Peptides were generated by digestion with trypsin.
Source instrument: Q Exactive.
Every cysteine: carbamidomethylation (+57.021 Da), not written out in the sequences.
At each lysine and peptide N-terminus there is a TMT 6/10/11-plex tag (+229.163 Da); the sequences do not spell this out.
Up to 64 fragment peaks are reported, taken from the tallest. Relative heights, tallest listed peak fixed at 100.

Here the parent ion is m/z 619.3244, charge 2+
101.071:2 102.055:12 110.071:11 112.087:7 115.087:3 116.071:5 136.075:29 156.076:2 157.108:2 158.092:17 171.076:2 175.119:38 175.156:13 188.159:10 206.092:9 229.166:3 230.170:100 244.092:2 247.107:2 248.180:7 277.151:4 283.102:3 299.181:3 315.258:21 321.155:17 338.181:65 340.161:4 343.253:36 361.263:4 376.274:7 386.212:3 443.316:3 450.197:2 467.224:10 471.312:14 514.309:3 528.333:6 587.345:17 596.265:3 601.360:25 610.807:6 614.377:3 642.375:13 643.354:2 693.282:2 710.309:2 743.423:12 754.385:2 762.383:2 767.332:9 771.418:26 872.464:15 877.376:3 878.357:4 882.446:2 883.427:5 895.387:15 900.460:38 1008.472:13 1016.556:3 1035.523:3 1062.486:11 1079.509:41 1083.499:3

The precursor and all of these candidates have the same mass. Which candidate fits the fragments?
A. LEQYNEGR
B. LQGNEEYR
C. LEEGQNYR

B - LQGNEEYR. Ion matches (b and y): 3 for A, 13 for B and 5 for C.

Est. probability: 0.99
What each peak is: 101.071 = imm(Q), 102.055 = imm(E), 112.087 = imm(R-NH3), 136.075 = imm(Y), 157.108 = y1-H2O, 158.092 = y1-NH3, 175.119 = y1, 230.170 = cleaved tag, 244.092 = internal-NE, 315.258 = a1, 321.155 = y2-NH3, 338.181 = y2, 343.253 = b1, 443.316 = a2, 450.197 = y3-NH3, 467.224 = y3, 471.312 = b2, 528.333 = b3, 596.265 = y4, 610.807 = prec-NH3 2+, 614.377 = a4, 642.375 = b4, 693.282 = y5-NH3, 710.309 = y5, 743.423 = a5, 754.385 = b5-NH3, 767.332 = y6, 771.418 = b5, 872.464 = a6, 877.376 = y7-H2O, 878.357 = y7-NH3, 882.446 = b6-H2O, 883.427 = b6-NH3, 895.387 = y7, 900.460 = b6